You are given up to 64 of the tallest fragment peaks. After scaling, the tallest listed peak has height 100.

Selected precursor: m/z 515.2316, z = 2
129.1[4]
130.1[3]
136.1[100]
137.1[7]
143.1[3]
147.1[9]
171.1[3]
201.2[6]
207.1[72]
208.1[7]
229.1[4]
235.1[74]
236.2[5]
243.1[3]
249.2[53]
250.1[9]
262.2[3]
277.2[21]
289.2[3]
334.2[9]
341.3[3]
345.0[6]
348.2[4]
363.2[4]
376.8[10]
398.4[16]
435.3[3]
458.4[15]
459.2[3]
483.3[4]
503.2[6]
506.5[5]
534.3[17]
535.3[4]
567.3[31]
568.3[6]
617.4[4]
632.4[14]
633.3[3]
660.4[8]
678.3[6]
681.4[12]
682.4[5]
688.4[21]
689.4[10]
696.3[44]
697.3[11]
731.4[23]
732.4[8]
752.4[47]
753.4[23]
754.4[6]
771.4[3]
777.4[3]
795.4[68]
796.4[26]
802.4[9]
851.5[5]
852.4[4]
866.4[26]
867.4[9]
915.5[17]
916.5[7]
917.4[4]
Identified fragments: 147.1: y1 | 262.2: y2 | 363.2: y3 | 567.3: y5 | 696.3: y6 | 795.4: y7 | 398.4: y7^2 | 866.4: y8 | 235.1: b2 | 334.2: b3 | 129.1: y1-H2O | 678.3: y6-H2O | 777.4: y7-H2O | 207.1: a2 | 435.3: a4 | 568.3: y5 13C | 697.3: y6 13C | 796.4: y7 13C | 867.4: y8 13C
Potential peptides:
* YAVEGM(ox)TDK	near certain
PTMs: oxidation on M6
Formula: C43H68N10O17S
Precursor error: +0.2 ppm
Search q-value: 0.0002

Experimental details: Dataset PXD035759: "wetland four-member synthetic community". Cell pellets lysed in SDS/DTT buffer at 60 °C, TCA/acetone precipitation, filter-aided sample preparation with Trypsin/LysC digestion; 2D-LC-MS/MS, label-free, on an Orbitrap instrument. Experimental condition: organism: Ruminiclostridium cellulolyticum + Desulfovibrio vulgaris + Methanospirillum hungatei + Methanosaeta concilii; strain: H10 + Hildenborough + JF-1 + GP6; material: cells (quad-culture cell pellet); medium: modified VM medium with 10 g/L cellulose. Enzymatic digestion was performed using trypsin. Spectra were acquired by HCD fragmentation; the instrument was LTQ Orbitrap Elite. MS2 resolution: low (0.5 m/z tolerance).